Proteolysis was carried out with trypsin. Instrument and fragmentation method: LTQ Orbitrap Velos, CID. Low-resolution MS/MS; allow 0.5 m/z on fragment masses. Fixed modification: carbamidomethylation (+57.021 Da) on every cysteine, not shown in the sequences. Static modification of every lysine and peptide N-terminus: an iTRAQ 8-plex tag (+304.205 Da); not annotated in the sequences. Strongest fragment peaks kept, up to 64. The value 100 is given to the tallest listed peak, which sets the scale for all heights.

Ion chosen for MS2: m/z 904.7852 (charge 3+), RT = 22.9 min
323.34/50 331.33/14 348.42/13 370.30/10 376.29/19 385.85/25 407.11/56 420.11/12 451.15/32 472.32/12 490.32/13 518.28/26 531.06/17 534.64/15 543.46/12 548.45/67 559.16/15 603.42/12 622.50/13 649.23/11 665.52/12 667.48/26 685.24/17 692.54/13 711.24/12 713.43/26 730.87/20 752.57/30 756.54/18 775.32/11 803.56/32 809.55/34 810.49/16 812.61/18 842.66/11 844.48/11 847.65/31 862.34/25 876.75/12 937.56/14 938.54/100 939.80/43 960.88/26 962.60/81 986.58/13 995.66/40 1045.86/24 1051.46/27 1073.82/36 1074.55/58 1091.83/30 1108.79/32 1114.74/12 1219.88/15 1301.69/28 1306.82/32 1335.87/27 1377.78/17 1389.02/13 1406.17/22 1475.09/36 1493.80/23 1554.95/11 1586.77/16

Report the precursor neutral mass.
It is 2711.334 Da, since (m/z − 1.00728) × 3 gives that value.

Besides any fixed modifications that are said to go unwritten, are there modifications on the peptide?
No, there is none to report.

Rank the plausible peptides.
ASSDSGEGPSGVASQEDPTTPK, 0.99

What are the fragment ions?
a1 (348.42), b1 (376.29), y1 (451.15), y2 (548.45), b4 (665.52), b5 (752.57), b6 (809.55), b6 isotope (810.49), y5 (847.65), b7 (938.54), y6 (962.60), b8 (995.66), y7 (1091.83), y8 (1219.88), y9 (1306.82), b12 (1335.87), y10 (1377.78), b14 (1493.80)

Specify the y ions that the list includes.
y1, y2, y5, y6, y7, y8, y9 and y10.